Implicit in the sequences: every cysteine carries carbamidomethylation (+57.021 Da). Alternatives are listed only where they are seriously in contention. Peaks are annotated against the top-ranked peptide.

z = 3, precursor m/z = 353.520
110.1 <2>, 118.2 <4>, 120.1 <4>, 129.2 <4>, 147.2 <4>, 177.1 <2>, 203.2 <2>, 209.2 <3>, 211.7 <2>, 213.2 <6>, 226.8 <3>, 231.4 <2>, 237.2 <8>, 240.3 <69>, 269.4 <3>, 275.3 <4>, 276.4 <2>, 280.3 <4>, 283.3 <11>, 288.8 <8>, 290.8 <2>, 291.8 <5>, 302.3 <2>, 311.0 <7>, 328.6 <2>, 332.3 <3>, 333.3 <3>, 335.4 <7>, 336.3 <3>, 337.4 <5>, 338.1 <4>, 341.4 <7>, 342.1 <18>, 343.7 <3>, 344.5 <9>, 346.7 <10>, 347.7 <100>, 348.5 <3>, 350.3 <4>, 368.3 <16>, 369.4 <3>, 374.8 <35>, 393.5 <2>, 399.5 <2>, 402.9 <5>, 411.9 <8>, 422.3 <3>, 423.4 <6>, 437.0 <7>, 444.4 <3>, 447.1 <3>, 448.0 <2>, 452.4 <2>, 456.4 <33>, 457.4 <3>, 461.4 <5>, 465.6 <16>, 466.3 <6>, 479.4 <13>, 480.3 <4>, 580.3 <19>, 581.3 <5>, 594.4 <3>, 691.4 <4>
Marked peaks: 147.2 [y1] | 275.3 [y2] | 422.3 [y3] | 479.4 [y4] | 240.3 [y4++] | 594.4 [y5] | 691.4 [y6] | 346.7 [y6++] | 411.9 [y7++] | 237.2 [b2] | 368.3 [b3] | 580.3 [b5] | 288.8 [y5-H2O++] | 350.3 [b3-H2O] | 209.2 [a2] | 347.7 [precursor-H2O+++] | 120.1 [immonium F] | 369.4 [b3 13C] | 480.3 [y4 13C] | 581.3 [b5 13C]
Interpretation: HVMPDGFKK
P(correct): 99%
Modified residues: none | Chemical formula: C48H75N13O12S | Calculated mass: 1057.5379 Da | Measured neutral mass: 1057.538 Da

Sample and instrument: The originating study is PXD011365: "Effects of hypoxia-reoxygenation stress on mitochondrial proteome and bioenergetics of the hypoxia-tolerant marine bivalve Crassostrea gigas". Organism: Magallana gigas. Conditions of this sample: material: gill mitochondria; extract: phosphoprotein-enriched mitochondrial proteins. The proteins underwent trypsin digestion. Fragment m/z values are accurate only to about 0.5.